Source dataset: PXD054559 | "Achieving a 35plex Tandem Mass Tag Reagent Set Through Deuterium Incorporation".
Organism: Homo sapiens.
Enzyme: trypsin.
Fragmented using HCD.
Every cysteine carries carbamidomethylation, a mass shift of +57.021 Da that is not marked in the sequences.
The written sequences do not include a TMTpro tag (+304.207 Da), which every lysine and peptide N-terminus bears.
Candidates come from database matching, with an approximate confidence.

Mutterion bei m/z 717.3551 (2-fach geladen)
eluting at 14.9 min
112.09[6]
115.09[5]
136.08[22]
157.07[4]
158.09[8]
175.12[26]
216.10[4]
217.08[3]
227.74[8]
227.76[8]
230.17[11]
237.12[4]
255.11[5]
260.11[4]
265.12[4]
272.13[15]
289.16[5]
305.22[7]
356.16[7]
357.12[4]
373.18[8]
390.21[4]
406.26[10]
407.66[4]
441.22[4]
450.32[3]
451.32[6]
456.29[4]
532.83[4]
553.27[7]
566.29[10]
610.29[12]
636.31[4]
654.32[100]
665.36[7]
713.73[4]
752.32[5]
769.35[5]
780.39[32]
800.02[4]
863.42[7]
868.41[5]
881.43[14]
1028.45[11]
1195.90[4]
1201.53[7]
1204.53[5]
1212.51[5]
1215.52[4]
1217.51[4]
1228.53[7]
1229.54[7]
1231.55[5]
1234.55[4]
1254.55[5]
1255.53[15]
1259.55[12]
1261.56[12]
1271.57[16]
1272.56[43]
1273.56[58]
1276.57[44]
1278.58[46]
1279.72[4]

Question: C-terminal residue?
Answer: Arginine (R).

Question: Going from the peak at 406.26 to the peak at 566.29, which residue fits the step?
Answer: Gap 160.03: cysteine (C) with carbamidomethylation, residue mass 160.03.

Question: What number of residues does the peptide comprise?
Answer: 9 residues.

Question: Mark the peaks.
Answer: y1 +R 175.12 | y2 +N 289.16 | y3 +T 390.21 | y4 +Y 553.27 | y5 +T 654.32 | y6 +D 769.35 | y7 +V 868.41 | y8 +C 1028.45 | b1 +T 406.26 | b2 +C 566.29 | b3 +V 665.36 | b4 +D 780.39 | b5 +T 881.43 | y1-NH3 158.09 | y2-NH3 272.13 | y3-NH3 373.18 | y5-H2O 636.31 | y6-NH3 752.32 | b5-H2O 863.42 | internal TN 216.10 | internal DT 217.08 | internal TY-CO 237.12 | internal CV 260.11 | internal TY 265.12 | imm(R-NH3) 112.09 | imm(Y) 136.08 | intact tag 305.22

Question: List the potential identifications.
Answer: TCVDTYTNR
Estimated confidence: 99%
Alternative assignments: none close

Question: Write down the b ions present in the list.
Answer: b1, b2, b3, b4 and b5.

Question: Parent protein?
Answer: Dual E2 ubiquitin-conjugating enzyme/E3 ubiquitin-protein ligase BIRC6 (BIRC6, Q9NR09), residues 4442 to 4450.

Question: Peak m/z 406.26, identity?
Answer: m/z 406.26 is identified as b1, representing the first residue (T), charge 1+.